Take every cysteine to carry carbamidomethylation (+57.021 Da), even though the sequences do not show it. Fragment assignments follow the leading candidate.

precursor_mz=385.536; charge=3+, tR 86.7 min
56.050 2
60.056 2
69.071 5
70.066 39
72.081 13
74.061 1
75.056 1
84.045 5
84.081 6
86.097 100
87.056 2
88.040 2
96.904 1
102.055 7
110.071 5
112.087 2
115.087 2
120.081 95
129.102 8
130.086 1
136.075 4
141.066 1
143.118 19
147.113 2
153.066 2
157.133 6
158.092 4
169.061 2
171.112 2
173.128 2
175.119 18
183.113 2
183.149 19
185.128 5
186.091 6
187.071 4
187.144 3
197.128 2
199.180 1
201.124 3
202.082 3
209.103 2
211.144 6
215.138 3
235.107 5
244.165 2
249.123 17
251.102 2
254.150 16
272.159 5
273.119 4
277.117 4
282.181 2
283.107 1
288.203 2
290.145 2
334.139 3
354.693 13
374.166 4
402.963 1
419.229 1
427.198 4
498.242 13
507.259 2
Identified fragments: immonium L/I = 86.097, immonium F = 120.081, immonium P = 70.066, int. GI-CO = 143.118, int. IP-CO = 183.149, y1 = 175.119, a2 = 249.123, y4 = 498.242, y6²⁺ = 354.693, immonium E = 102.055, int. IP = 211.144, int. IA-CO = 157.133, int. IA = 185.128, immonium E-H2O = 84.045, immonium H = 110.071, y2-NH3 = 273.119, int. EG = 187.071, y1-NH3 = 158.092, b2 = 277.117, y3 = 427.198, b3 = 334.139, int. GI = 171.112, int. EG-H2O = 169.061, immonium D = 88.040, immonium R-NH3 = 112.087, y2 = 290.145, int. PIA = 282.181, int. AH = 209.103
Peptide call: FEGIPIAHDR
Probability correct: 99%
Mods: none | Elemental formula: C52H79N15O15 | Share of listed intensity explained: 77% | Measured neutral mass: 1153.586 Da | Stretches of unproven order: F1-E2, P5-I6

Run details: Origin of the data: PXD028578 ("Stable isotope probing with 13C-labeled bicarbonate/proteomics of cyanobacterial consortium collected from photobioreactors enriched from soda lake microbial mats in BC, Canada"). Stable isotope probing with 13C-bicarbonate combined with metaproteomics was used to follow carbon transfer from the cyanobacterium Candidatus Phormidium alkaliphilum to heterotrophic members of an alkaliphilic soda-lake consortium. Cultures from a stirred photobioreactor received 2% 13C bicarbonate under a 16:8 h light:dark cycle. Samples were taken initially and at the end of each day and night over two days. Sample details: organism: cyanobacterial consortium (Candidatus Phormidium alkaliphilum with heterotrophic bacteria); material: cell pellet; treatment: 13C-bicarbonate (2% 13C); setting: stirred photobioreactor, 16:8 h light:dark. The proteins underwent trypsin digestion. Fragmentation was carried out by HCD, with Q Exactive as the instrument.